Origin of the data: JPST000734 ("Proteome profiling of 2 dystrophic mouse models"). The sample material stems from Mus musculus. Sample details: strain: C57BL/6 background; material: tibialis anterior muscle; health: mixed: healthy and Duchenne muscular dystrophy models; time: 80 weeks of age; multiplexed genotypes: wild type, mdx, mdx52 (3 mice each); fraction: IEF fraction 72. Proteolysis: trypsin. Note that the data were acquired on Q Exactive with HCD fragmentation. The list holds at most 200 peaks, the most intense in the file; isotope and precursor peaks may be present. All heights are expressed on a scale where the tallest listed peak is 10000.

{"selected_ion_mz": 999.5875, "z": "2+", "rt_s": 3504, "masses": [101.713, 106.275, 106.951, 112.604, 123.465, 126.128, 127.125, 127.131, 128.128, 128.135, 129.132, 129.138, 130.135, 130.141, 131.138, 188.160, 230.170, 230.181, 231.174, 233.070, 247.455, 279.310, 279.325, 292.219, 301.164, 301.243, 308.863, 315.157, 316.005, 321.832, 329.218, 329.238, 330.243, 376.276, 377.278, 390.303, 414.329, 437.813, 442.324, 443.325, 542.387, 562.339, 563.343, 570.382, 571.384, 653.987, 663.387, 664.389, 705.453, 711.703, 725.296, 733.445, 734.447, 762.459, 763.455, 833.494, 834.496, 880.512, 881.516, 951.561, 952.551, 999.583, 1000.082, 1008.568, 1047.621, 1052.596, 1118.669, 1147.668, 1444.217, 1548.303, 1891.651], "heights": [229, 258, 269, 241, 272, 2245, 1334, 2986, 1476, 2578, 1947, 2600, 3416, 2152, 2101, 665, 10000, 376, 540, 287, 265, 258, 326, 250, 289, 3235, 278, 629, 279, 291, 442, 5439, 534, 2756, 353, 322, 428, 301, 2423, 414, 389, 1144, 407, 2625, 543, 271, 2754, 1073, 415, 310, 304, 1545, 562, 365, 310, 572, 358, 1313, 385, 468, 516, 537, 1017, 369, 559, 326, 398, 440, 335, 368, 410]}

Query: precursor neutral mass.
The m/z less the proton mass (1.00728), all multiplied by 2, is 1997.160 Da.

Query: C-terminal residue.
That is lysine (K).

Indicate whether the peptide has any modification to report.
Yes (a TMT 6/10/11-plex tag on the N-terminus and a TMT 6/10/11-plex tag on K14).

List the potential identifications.
1. [TMT6plex]-VIQYFATIAVTGEK[TMT6plex] [99%]

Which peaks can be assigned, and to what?
tag ion at 230.170, b1 at 329.238, tag reporter at 130.135, a1 at 301.243, tag reporter at 127.131, y1 at 376.276, y4 at 663.387, b3 at 570.382, tag reporter at 129.138, tag reporter at 128.135, b2 at 442.324, tag reporter at 126.128, tag reporter at 130.141, tag reporter at 131.138, tag reporter at 129.132, b4 at 733.445, tag reporter at 128.128, tag reporter at 127.125, b5 at 880.512, y3 at 562.339, y4 13C at 664.389, p²⁺ 13C at 1000.082, y6 at 833.494, b4 13C at 734.447, y8 at 1047.621, b3 13C at 571.384, tag ion 13C at 231.174, p²⁺ at 999.583, b1 13C at 330.243, b6 at 951.561, b8-H2O at 1147.668, a2 at 414.329, a4 at 705.453, b2 13C at 443.325, y3 13C at 563.343, y9 at 1118.669, a3 at 542.387, b5 13C at 881.516, y5 at 762.459, y6 13C at 834.496, y1 13C at 377.278, b7 at 1052.596, y5 13C at 763.455

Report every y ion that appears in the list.
y1, y3, y4, y5, y6, y8 and y9.

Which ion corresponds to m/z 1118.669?
The peak at m/z 1118.669 comes from y9, that is, the last 9 residues (ATIAVTGEK), charge 1+.

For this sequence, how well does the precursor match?
Using the theoretical m/z of 999.5874, one obtains an error of +0.1 ppm.

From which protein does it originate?
Myosin-1 (Myh1, Q5SX40), residues 192 to 205.